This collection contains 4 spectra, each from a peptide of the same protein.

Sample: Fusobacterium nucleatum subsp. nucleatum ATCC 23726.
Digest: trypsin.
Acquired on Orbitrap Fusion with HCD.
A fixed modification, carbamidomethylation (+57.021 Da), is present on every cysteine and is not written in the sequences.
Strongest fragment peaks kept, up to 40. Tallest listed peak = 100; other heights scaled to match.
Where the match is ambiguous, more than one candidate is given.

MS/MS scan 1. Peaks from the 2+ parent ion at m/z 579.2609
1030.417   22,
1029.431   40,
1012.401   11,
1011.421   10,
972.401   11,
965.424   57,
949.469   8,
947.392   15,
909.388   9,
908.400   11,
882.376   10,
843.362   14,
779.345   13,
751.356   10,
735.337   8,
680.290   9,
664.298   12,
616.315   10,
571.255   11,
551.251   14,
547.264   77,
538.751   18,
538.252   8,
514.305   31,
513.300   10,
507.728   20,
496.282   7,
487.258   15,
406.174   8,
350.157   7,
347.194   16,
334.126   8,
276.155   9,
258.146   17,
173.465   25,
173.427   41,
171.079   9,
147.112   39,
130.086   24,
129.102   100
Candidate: KGEYEGM(+15.99)AEK
Confidence: 0.99
Assignments: 129.10 = y1-H2O; 547.26 = p-CH4SO²⁺; 965.42 = y9-CH4SO; 1029.43 = y9; 147.11 = y1; 130.09 = y1-NH3; 258.15 = y2-H2O; 347.19 = y3; 487.26 = y5-CH4SO; 551.25 = y5; 843.36 = y7; 664.30 = b6; 972.40 = y8; 1012.40 = y9-NH3; 908.40 = y8-CH4SO; 1011.42 = b9; 882.38 = b8; 680.29 = y6; 276.16 = y2; 406.17 = b7²⁺

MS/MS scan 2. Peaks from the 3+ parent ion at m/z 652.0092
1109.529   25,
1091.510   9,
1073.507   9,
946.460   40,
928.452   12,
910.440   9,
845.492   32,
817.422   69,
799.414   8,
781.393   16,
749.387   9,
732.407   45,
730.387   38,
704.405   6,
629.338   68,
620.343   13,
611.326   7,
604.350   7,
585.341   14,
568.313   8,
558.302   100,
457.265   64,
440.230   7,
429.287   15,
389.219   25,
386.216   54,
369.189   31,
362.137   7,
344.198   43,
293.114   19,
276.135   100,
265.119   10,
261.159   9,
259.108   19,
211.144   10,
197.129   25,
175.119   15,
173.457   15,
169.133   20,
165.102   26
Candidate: FQLPVFLYESTATAPNR
Confidence: 0.99
Assignments: 276.14 = b2; 558.30 = y5; 817.42 = y8; 629.34 = y6; 386.22 = y3; 732.41 = b6; 344.20 = int(PVF); 946.46 = y9; 730.39 = y7; 845.49 = b7; 369.19 = y3-NH3; 197.13 = int(PV); 1109.53 = y10; 389.22 = b3; 169.13 = int(PV-CO); 259.11 = b2-NH3; 293.11 = int(YE); 175.12 = y1; 585.34 = b5; 620.34 = int(PVFLY); 928.45 = y9-H2O; 211.14 = int(LP); 265.12 = int(YE-CO); 1091.51 = y10-H2O; 749.39 = int(PVFLYE); 261.16 = int(FL); 799.41 = y8-H2O; 568.31 = b5-NH3; 611.33 = y6-H2O; 440.23 = y4-NH3

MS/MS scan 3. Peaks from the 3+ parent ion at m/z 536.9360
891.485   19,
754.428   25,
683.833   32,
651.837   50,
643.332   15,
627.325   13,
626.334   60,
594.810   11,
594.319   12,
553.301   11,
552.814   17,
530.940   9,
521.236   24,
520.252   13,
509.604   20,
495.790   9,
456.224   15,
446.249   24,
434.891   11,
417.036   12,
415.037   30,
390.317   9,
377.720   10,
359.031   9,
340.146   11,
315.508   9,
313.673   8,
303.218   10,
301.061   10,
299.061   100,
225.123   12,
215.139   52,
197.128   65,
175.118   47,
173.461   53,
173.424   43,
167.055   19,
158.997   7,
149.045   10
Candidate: EIDM(+15.99)NVHKGEHKR
Confidence: 0.99
Assignments: 626.33 = y5; 215.14 = a2; 651.84 = y11-CH4SO²⁺; 175.12 = y1; 683.83 = y11²⁺; 754.43 = y6; 446.25 = y7²⁺; 891.49 = y7; 552.81 = y9²⁺; 456.22 = y11³⁺; 225.12 = b2-H2O; 340.15 = b3-H2O; 303.22 = y2; 377.72 = y6²⁺; 495.79 = y8²⁺; 530.94 = p-H2O³⁺; 313.67 = y5²⁺

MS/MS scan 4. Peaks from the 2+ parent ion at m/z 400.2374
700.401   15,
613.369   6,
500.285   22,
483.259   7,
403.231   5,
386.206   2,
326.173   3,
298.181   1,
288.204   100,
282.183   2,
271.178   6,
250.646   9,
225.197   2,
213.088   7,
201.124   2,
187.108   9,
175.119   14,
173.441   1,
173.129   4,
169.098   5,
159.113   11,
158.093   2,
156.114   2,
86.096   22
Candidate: VSLPDIR
Confidence: 0.99
Assignments: 288.20 = y2; 86.10 = imm(L/I); 500.29 = y4; 700.40 = y6; 175.12 = y1; 159.11 = a2; 187.11 = b2; 250.65 = y4²⁺; 483.26 = y4-NH3; 213.09 = int(PD); 613.37 = y5; 271.18 = y2-NH3; 403.23 = y3; 169.10 = b2-H2O; 173.13 = int(SL-CO); 326.17 = int(LPD); 386.21 = y3-NH3; 158.09 = y1-NH3; 201.12 = int(SL); 282.18 = b3-H2O; 298.18 = y5-H2O²⁺

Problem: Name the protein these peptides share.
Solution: glutamate formimidoyltransferase (ftcD, D5RBK0).

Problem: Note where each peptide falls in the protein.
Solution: EIDMNVHKGEHKR (72-84), FQLPVFLYESTATAPNR (119-135), VSLPDIR (136-142), KGEYEGMAEK (143-152).

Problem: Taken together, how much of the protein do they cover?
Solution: Together they cover 47 out of 321 residues (15%).